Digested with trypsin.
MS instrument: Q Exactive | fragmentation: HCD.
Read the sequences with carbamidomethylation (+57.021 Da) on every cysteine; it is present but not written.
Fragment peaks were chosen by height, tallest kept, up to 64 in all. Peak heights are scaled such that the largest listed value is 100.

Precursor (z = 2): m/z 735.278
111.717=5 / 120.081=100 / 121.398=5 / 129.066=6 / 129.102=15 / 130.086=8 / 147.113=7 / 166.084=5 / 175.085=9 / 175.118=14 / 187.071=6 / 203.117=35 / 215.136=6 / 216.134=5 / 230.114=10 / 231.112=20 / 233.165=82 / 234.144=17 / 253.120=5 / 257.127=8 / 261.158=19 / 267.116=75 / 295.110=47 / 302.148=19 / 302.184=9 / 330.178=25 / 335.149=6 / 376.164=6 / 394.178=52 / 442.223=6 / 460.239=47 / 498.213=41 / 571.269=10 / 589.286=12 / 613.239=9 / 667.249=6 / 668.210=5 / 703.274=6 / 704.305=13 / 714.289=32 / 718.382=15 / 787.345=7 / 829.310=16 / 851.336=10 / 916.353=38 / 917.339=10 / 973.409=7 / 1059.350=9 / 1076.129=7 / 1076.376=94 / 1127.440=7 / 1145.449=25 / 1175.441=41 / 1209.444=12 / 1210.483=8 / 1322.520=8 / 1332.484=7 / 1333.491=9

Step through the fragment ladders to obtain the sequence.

From precursor m/z 735.278 and charge 2+, the neutral mass comes to 1468.541 Da.

Reading from the C-terminal end, the y series starts at water plus a proton (19.018):
y1 175.118: +156.100 = R
y2 335.149: +160.031 = C(+57.02)
y3 498.213: +163.064 = Y
y4 613.239: +115.026 = D
y5 714.289: +101.050 = T
y6 829.310: +115.021 = D
y7 916.353: +87.043 = S
y8 1076.376: +160.023 = C(+57.02)
y9 1175.441: +99.065 = V
y10 1322.520: +147.079 = F
The gap from the last y ion to the whole peptide (MH+) is 147.03, which corresponds to M(+15.99)

b fragments, read from the N-terminus, starting with one proton (1.007):
b2 295.110: +294.103 = a gap consistent with F + M(+15.99), or M + Y
b3 394.178: +99.068 = V

Match: M(+15.99)FVCSDTDYCR, calculated mass 1468.542 Da.

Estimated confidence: 99%
Fragment annotation: y(1) (175.118), y(2) (335.149), y(3) (498.213), y(4) (613.239), y(5) (714.289), y(6) (829.310), y(7) (916.353), y(8) (1076.376), y(9) (1175.441), y(10) (1322.520), b(2) (295.110), b(3) (394.178), y(8)-17 (1059.350), b(2)-64 (231.112), b(3)-64 (330.178), b(3)-18 (376.164), a(2) (267.116), p-64^2 (703.274), imm F (120.081)